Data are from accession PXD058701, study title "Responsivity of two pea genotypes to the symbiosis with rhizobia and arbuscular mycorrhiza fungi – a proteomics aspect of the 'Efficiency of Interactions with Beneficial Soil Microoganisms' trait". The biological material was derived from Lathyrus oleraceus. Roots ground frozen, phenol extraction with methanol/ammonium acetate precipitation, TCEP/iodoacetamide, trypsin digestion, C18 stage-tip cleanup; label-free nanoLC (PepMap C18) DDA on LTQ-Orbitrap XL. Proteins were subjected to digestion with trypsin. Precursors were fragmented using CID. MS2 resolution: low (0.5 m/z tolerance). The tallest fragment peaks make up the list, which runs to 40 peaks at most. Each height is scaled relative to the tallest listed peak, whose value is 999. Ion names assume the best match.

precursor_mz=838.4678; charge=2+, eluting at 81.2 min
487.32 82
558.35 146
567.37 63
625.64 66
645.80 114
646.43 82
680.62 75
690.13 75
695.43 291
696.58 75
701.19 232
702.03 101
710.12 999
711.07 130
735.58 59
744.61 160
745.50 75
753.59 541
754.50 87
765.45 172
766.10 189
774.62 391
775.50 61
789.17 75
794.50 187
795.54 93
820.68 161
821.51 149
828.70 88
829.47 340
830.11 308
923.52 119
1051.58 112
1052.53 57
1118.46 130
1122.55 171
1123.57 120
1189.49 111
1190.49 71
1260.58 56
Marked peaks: 487.32 [y4], 558.35 [y5], 695.43 [y6], 794.50 [y7], 923.52 [y8], 1051.58 [y9], 1122.55 [y10], 710.12 [y13++], 753.59 [y14++], 789.17 [y15++], 1118.46 [b11], 1189.49 [b12], 1260.58 [b13], 765.45 [b15++], 744.61 [y14-H2O++], 829.47 [prec-H2O++], 696.58 [y6 isotope], 795.54 [y7 isotope], 1052.53 [y9 isotope], 1123.57 [y10 isotope], 1190.49 [b12 isotope]
Match: VASPAQAQEVHAALRK
Reliability: firm, 99%
Alternative assignments: none
Mods: none
Monoisotopic mass: 1674.9166 Da
Precursor mass error: +2.7 ppm
Cleavages seen: 12 of 15
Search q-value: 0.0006
Taxon: Pisum sativum